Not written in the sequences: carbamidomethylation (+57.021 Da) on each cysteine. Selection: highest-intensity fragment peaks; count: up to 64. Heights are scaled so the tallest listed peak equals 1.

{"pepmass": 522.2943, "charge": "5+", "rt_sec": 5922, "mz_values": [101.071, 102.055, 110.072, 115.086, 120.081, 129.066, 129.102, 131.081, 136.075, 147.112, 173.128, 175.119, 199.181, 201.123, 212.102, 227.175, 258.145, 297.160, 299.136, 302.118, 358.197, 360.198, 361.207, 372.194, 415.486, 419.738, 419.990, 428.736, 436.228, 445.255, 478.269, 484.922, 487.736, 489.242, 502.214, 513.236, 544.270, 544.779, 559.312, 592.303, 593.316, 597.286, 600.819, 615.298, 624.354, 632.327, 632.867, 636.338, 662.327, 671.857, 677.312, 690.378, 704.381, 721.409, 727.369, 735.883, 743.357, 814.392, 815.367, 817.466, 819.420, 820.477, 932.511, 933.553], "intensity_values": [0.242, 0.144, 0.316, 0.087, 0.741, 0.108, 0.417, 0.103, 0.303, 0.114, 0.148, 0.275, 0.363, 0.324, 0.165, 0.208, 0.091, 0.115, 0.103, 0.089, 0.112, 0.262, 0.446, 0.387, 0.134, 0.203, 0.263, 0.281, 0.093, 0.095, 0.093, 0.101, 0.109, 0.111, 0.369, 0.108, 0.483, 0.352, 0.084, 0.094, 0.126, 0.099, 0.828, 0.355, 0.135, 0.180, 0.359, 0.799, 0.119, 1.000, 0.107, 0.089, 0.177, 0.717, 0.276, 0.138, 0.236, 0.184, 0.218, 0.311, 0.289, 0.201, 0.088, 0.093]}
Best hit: IKLDGYELPNSLPPHLVPPSHRK, 0.90
Modifications: none | Elemental formula: C120H191N33O32 | Monoisotopic mass: 2606.4333 Da | Precursor mass error: +0.7 ppm | Explained intensity: 26% | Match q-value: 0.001 | From protein: EH domain-containing protein 4 (Ehd4, Q9EQP2) | Protein positions: 513-535 | Precursor neutral mass: 2606.435 Da
Fragment matches:
imm. E: 102.06
imm. H: 110.07
y1-H2O: 129.10
imm. Y: 136.08
y1: 147.11
int. PNS: 299.14
y6^2: 361.21
int. LPPH: 445.26
y15^3: 559.31
y5: 624.35
y11^2: 632.87
b6: 690.38
y6-NH3: 704.38
y6: 721.41
b7: 819.42
y7: 820.48
b8: 932.51
y8: 933.55
Likely also present: KEDELQAALLRAEEEGGAR (4+, m/z 522.02): y1 175.12, b2 258.15, y4 360.20, y5 489.24, b4 502.21, b5 615.30, b6 743.36, b7 814.39

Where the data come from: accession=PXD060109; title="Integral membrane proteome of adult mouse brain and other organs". Sample origin: Mus musculus. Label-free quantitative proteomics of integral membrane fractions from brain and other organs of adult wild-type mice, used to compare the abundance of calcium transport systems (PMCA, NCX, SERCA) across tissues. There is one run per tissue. Membrane preparations extracted with 100 mM Na2CO3 pH 11, pellets solubilized in ComplexioLyte91, short SDS-PAGE, in-gel tryptic digestion; nanoLC C18 reversed-phase, LTQ Orbitrap XL (also Q Exactive HF-X), label-free quantification. Conditions of this sample: genotype: wild type; material: lung; extract: integral membrane fraction (carbonate-extracted); time: adult. For digestion, trypsin was used.